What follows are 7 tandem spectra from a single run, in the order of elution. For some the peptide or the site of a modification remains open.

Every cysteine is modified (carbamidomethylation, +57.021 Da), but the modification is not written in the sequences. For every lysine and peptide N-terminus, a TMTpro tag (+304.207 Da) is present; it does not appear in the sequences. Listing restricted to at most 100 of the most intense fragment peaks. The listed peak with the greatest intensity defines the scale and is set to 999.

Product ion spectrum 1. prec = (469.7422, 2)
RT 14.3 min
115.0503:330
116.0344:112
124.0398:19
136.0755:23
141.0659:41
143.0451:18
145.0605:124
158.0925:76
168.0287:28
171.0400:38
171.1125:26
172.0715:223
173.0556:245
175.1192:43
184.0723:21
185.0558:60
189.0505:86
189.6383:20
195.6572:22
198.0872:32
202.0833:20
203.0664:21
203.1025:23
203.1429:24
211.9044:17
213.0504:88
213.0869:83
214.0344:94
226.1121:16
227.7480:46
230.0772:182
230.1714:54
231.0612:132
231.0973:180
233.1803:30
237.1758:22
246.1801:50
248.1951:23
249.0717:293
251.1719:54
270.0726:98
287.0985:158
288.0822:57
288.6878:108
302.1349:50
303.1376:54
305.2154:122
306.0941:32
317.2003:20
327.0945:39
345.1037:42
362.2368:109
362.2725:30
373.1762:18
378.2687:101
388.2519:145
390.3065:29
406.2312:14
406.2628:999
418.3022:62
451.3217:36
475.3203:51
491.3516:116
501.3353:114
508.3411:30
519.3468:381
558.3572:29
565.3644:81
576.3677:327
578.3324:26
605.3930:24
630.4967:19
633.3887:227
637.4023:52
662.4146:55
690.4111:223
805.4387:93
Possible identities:
* TIGGGDD (0.99)
Peaks accounted for:
406.2628	b1
519.3468	b2
115.0503	int. GG
576.3677	b3
249.0717	y2
173.0556	int. GD
633.3887	b4
690.4111	b5
172.0715	int. GGG
230.0772	int. GGD
287.0985	int. GGGD
231.0612	y2-H2O
145.0605	int. GD-CO
305.2154	intact tag
491.3516	a2
501.3353	b2-H2O
116.0344	y1-H2O
378.2687	a1
805.4387	b6
288.0822	y3-H2O
662.4146	a5
345.1037	y4-H2O
306.0941	y3
558.3572	b3-H2O
171.1125	int. IG
605.3930	a4

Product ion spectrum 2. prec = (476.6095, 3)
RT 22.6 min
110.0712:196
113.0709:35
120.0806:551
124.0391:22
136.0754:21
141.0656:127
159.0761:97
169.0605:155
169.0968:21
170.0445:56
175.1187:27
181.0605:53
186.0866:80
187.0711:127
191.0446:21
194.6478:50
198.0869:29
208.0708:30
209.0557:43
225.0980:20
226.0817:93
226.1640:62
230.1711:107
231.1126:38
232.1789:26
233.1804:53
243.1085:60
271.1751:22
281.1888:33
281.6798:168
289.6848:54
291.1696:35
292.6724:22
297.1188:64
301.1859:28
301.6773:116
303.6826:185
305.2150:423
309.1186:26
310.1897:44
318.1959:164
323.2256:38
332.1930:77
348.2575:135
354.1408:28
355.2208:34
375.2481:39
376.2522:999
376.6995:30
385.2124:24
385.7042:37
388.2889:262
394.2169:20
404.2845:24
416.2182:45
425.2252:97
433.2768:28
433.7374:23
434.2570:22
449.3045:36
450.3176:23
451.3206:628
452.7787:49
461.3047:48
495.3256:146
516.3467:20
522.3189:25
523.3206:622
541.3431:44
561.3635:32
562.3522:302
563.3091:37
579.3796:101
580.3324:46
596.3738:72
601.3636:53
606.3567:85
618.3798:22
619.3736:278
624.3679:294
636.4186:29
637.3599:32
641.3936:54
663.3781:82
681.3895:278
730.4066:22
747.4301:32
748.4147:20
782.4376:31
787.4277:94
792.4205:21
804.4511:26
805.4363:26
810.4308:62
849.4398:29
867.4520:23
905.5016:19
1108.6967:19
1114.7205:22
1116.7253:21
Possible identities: no confident match

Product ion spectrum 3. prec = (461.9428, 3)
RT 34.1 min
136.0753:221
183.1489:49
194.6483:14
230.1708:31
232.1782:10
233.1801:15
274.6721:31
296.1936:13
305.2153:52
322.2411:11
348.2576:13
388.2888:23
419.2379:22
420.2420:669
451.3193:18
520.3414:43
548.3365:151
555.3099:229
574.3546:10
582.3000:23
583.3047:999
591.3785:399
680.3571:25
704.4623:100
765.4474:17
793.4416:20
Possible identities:
* DYPLAS[-18.0106]K (0.90)
Peaks accounted for:
583.3047	b2
420.2420	b1
591.3785	y3
555.3099	a2
136.0753	immonium Y
704.4623	y4
305.2153	intact tag
520.3414	y2
680.3571	b3
793.4416	b4
451.3193	y1
765.4474	a4
296.1936	y3++
574.3546	y3-NH3

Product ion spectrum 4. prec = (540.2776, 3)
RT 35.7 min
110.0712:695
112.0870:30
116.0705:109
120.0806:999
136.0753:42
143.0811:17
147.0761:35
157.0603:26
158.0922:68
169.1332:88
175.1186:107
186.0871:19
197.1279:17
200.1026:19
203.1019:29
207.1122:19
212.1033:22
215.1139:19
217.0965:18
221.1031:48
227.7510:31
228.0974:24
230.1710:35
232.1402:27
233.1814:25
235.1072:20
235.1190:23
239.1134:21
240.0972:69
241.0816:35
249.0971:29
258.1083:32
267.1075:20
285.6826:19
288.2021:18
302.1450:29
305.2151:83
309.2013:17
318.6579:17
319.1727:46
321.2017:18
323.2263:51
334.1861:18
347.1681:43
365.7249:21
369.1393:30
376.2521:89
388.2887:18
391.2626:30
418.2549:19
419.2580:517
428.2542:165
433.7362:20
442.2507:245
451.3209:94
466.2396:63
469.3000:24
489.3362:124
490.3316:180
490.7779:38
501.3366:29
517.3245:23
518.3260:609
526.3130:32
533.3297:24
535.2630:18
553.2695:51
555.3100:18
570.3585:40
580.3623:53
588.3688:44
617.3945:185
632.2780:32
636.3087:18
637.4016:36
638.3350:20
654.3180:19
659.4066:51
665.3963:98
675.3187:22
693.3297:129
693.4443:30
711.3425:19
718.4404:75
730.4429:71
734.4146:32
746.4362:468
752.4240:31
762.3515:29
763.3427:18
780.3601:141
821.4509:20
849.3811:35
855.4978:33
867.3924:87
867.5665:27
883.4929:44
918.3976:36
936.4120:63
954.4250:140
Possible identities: none found

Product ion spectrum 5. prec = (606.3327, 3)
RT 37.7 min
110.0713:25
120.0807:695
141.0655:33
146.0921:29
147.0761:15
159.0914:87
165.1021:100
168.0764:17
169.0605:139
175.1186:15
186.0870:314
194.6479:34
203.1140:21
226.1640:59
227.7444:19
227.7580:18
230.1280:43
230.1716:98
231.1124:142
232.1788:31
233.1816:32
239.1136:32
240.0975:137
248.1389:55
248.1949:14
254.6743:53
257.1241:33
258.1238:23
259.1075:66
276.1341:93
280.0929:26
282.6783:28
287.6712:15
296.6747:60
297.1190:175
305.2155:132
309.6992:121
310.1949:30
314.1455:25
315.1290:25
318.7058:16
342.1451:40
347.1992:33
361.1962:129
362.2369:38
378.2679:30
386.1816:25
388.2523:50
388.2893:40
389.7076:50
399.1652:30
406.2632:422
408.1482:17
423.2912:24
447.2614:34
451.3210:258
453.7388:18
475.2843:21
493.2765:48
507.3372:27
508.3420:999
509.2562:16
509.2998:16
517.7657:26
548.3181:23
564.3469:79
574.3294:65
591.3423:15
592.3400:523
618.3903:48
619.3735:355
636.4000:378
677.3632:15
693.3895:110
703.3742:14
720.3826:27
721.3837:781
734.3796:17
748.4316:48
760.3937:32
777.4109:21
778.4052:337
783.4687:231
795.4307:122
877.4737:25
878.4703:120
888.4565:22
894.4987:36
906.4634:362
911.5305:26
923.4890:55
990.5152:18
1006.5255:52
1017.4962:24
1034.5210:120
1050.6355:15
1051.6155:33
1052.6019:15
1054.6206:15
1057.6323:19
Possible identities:
* TWEGQQFQGK (0.99)
Peaks accounted for:
508.3420	y2
721.3837	b3
120.0807	immonium F
592.3400	b2
406.2632	b1
636.4000	y3
906.4634	b5
619.3735	y3-NH3
778.4052	b4
186.0870	int. GQ
451.3210	y1
783.4687	y4
297.1190	int. EGQ-H2O
305.2155	intact tag
878.4703	a5
1034.5210	b6
693.3895	a3
276.1341	int. QF
159.0914	immonium W
564.3469	a2
574.3294	b2-H2O
226.1640	y1++
248.1389	int. QF-CO
254.6743	y2++
1006.5255	a6
618.3903	y3-H2O
894.4987	y5-NH3
257.1241	int. QQ
760.3937	b4-H2O
378.2679	a1
911.5305	y5
314.1455	int. GQQ
315.1290	int. EGQ
1017.4962	b6-NH3
888.4565	b5-H2O
318.7058	y3++
703.3742	b3-H2O

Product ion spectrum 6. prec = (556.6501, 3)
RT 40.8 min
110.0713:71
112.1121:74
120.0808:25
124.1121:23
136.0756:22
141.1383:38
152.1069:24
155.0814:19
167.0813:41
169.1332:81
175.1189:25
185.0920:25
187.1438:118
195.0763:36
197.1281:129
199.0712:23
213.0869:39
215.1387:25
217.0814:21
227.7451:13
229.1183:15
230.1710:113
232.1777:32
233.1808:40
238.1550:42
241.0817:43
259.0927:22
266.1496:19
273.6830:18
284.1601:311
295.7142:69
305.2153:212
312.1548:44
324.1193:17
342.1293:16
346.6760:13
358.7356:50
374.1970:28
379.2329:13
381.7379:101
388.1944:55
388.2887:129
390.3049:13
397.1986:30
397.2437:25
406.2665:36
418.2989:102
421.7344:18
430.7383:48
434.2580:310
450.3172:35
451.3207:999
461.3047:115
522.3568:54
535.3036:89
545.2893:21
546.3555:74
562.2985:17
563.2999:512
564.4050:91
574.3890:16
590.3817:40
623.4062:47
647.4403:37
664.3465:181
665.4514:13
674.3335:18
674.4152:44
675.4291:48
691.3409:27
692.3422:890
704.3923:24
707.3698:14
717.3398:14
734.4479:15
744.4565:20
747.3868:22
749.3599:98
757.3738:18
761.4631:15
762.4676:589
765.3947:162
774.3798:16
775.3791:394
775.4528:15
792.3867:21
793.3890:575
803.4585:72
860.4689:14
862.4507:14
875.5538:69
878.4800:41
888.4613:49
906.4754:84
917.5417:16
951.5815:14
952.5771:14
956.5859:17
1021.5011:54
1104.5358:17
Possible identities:
* EEETLDT[-18.0106]IK (0.70)
* EEETLD[-18.0106]TIK (0.15)
Too few site-determining ions to place the modification firmly.
Peaks accounted for (best match):
451.3207	y1
692.3422	b3
762.4676	y4
793.3890	b4
563.2999	b2
775.3791	b4-H2O
434.2580	b1
305.2153	intact tag
664.3465	a3
765.3947	a4
197.1281	int. T[-18.0106]I
187.1438	int. TL-CO
381.7379	y4++
564.4050	y2
535.3036	a2
906.4754	b5
169.1332	int. T[-18.0106]I-CO
875.5538	y5
1021.5011	b6
888.4613	b5-H2O
312.1548	int. LDT[-18.0106]
241.0817	int. EE-H2O
878.4800	a5
647.4403	y3
406.2665	a1
215.1387	int. TL
199.0712	int. DT[-18.0106]
259.0927	int. EE
545.2893	b2-H2O
744.4565	y4-H2O
674.3335	b3-H2O
1104.5358	b7
229.1183	int. LD

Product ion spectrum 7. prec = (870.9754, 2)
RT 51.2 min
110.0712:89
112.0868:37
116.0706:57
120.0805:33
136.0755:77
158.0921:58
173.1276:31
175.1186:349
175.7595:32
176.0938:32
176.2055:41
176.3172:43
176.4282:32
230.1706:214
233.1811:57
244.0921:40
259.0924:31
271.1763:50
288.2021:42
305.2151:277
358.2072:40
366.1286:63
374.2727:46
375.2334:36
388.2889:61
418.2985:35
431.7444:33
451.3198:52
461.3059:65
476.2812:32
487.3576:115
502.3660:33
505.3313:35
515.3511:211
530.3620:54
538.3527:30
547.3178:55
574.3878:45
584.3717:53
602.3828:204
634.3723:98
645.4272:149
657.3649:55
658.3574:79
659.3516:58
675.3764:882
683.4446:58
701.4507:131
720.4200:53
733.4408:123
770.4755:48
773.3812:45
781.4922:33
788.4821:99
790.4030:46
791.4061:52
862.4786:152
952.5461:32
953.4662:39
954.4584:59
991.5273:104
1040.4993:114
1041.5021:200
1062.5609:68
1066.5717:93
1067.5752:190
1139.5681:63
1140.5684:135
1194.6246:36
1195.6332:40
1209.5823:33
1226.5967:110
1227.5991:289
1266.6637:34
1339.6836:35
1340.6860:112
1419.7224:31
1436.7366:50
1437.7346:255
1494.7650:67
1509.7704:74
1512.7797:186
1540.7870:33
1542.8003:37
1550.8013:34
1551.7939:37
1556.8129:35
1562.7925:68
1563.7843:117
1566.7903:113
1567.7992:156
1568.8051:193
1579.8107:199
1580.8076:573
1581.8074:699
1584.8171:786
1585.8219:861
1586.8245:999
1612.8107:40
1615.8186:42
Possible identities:
* PLSVSYDQATSLR (0.99)
Peaks accounted for:
675.3764	y6
175.1186	y1
305.2151	intact tag
515.3511	b2
602.3828	b3
701.4507	b4
487.3576	a2
1040.4993	y9
1226.5967	y11
788.4821	b5
1066.5717	b7
136.0755	immonium Y
366.1286	int. SYD
1139.5681	y10
683.4446	b4-H2O
158.0921	y1-NH3
547.3178	y5
657.3649	y6-H2O
584.3717	b3-H2O
271.1763	y2-NH3
770.4755	b5-H2O
790.4030	y7
374.2727	a1
773.3812	y7-NH3
574.3878	a3
288.2021	y2
1195.6332	b8 isotope
358.2072	y3-NH3
953.4662	y8
112.0868	immonium R-NH3
375.2334	y3
1194.6246	b8
1339.6836	y12
1209.5823	y11-NH3
476.2812	y4

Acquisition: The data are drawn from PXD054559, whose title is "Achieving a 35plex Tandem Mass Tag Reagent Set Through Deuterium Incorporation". Sampled organism(s): Homo sapiens. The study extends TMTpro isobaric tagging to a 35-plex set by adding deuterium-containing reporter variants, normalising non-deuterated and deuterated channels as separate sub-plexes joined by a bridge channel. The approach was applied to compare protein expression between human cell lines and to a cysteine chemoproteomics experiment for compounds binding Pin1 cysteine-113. Conditions of this sample: material: cells. Cleavage enzyme: trypsin. The method of fragmentation was HCD.